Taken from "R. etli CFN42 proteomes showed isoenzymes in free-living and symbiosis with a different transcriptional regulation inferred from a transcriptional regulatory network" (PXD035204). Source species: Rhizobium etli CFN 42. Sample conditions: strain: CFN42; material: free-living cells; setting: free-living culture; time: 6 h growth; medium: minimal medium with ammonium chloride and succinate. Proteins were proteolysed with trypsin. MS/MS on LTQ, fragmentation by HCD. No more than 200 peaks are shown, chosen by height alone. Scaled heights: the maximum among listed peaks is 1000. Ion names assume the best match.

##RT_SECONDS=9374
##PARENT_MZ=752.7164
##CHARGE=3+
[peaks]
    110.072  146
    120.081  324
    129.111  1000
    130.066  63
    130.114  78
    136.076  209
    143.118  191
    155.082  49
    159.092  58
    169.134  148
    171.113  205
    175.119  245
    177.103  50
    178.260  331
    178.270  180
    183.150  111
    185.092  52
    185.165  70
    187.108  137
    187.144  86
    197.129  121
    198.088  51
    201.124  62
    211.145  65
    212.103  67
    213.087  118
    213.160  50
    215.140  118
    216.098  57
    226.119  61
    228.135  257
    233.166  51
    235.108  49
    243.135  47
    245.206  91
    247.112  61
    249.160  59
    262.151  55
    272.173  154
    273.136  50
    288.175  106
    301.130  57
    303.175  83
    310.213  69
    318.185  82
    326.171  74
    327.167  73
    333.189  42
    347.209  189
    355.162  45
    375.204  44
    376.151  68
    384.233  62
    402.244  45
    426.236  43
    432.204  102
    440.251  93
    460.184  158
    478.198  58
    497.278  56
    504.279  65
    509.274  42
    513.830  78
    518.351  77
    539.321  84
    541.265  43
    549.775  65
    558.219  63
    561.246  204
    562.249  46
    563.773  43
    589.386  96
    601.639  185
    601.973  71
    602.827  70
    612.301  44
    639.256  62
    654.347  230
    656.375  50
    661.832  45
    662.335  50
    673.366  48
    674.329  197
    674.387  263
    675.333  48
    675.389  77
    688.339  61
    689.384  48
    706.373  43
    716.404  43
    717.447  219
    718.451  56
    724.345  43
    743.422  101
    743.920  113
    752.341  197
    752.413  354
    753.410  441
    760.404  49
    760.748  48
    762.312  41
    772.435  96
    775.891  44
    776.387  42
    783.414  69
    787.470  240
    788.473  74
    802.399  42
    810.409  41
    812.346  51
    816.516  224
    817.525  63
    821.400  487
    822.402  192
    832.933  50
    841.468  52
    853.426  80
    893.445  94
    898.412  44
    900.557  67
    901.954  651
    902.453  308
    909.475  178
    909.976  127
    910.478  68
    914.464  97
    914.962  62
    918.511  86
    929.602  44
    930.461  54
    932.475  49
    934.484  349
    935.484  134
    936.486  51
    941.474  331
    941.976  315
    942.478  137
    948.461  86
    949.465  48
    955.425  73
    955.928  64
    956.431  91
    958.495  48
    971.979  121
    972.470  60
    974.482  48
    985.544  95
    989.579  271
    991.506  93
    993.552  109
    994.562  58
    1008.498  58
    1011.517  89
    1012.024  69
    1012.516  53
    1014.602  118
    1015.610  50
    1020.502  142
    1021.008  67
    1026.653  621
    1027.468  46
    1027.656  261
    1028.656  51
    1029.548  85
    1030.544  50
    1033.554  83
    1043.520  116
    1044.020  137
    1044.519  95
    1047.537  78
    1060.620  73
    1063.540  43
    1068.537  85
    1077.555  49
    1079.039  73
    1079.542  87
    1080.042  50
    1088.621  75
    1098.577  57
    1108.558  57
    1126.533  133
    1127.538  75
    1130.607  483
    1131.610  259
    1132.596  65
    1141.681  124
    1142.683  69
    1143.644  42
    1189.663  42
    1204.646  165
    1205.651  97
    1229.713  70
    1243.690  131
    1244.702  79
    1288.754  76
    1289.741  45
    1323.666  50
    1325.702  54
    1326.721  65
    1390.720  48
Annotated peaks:
y1	175.119
y2	272.173
y3	432.204
y4	561.246
y5	674.329
y6	821.400
y7	934.484
y8	1033.554
y9	1130.607
y10	1243.690
y11	1390.720
y15^2+	941.474
y17^2+	1043.520
y18^2+	1079.039
b2	171.113
b3	228.135
b4	375.204
b10	1126.533
b10^2+	563.773
b11^2+	612.301
b12^2+	661.832
y11-CH4SO	1326.721
y15-CH4SO^2+	909.475
y15-H2O^2+	932.475
y17-CH4SO^2+	1011.517
a2	143.118
a4	347.209
internal-LPV	310.213
internal-PQE	355.162
internal-PQEHM(ox)	639.256
internal-PQEHM(ox)L	752.341
immonium H	110.072
immonium F	120.081
y4 iso1	562.249
b12^2+ iso1	662.335
y5 iso1	675.333
y6 iso1	822.402
y15-CH4SO^2+ iso1	909.976
y15-CH4SO^2+ iso2	910.478
y7 iso1	935.484
y7 iso2	936.486
y15^2+ iso1	941.976
y15^2+ iso2	942.478
y17-CH4SO^2+ iso1	1012.024
y17^2+ iso1	1044.020
y17^2+ iso2	1044.519
y18^2+ iso1	1079.542
y18^2+ iso2	1080.042
b10 iso1	1127.538
y9 iso1	1131.610
y10 iso1	1244.702
Rank 1: VAGFPQEHM(ox)LPVLFIEC(cam)PR (prob. 99%)
Molecular formula: C103H158N26O27S2
Calculated monoisotopic mass: 2255.1231 Da
Precursor error: +1.9 ppm